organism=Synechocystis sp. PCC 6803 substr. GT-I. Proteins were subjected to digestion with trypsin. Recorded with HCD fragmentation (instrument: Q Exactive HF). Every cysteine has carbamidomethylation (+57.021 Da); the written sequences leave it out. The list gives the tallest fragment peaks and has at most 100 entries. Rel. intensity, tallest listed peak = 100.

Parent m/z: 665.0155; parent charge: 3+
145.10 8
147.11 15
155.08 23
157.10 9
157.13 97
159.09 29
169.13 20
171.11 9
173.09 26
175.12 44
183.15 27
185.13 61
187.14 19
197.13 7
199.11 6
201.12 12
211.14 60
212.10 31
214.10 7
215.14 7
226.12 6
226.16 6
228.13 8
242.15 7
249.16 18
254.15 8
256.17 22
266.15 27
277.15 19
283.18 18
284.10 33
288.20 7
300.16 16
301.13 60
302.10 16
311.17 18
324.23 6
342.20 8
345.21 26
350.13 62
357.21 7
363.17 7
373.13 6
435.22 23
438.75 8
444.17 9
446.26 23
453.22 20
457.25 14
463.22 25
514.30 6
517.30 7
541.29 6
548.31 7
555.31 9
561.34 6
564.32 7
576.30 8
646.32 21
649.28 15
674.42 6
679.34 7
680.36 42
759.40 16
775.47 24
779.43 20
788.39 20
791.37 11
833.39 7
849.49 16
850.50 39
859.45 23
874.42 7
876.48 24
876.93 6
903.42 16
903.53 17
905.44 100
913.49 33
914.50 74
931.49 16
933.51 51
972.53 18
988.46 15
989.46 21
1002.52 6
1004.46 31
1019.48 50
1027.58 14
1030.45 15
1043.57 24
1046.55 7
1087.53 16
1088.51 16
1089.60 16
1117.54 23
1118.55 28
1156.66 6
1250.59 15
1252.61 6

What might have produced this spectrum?
1. AIAEGADYIGVGPVYATPTK - firm, 99%

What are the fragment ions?
mz,ion
147.11,y1
345.21,y3
446.26,y4
517.30,y5
680.36,y6
779.43,y7
876.48,y8
438.75,y8²⁺
933.51,y9
1089.60,y11
185.13,b2
256.17,b3
859.45,y8-NH3
157.13,a2
254.15,int(VGP)
300.16,int(TPT)
311.17,int(GVGP)
350.13,int(ADY)
373.13,int(EGAD)
435.22,int(VYAT)
463.22,int(ADYI)

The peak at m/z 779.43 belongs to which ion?
m/z 779.43 is identified as y7, representing the last 7 residues (VYATPTK), charge 1+.